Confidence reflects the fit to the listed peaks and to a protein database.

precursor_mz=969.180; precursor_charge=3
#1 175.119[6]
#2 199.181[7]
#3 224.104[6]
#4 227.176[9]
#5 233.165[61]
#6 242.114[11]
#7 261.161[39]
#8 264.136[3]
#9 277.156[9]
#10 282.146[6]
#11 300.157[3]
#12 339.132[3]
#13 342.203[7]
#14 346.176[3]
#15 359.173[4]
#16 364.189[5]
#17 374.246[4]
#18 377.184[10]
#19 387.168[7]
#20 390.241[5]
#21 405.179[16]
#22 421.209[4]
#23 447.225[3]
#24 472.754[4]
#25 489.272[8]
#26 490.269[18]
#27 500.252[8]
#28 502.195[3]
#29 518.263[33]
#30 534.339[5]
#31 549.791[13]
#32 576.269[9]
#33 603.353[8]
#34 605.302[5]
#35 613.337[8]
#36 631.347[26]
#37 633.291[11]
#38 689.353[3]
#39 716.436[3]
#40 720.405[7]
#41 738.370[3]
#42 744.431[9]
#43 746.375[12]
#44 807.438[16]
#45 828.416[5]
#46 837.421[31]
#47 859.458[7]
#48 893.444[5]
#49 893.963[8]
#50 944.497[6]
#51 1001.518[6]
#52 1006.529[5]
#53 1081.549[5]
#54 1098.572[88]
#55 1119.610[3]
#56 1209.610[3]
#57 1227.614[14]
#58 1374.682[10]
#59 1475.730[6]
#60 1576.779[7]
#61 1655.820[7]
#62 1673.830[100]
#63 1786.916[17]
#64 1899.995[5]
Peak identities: y1+ +R 175.119, y14+ 1576.779, y15+ +P 1673.830, y15++ 837.421, b20++ 1081.549, y7-NH3++ 364.189, y9-H2O++ 490.269, y11-H2O+ 1227.614, y15-H2O+ 1655.820, y15-H2O++ 828.416
Peptide: NMPGAIRPAAPRPPFSTM[Oxidation]RPASSQVPR (confidence 25%)
Precursor neutral mass: 2904.518 Da

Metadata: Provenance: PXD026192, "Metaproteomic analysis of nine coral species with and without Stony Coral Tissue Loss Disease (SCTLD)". Metaproteomic survey of the coral holobiont in nine reef-building coral species sampled as apparently healthy colonies or colonies with Stony Coral Tissue Loss Disease (SCTLD), to find molecular traits of disease progression shared across species. The runs here cover six species. Sample conditions: organism: Pseudodiploria strigosa; material: coral nubbin (tissue with skeleton). enzyme=trypsin. Tandem mass spectra were obtained on Orbitrap Fusion Lumos.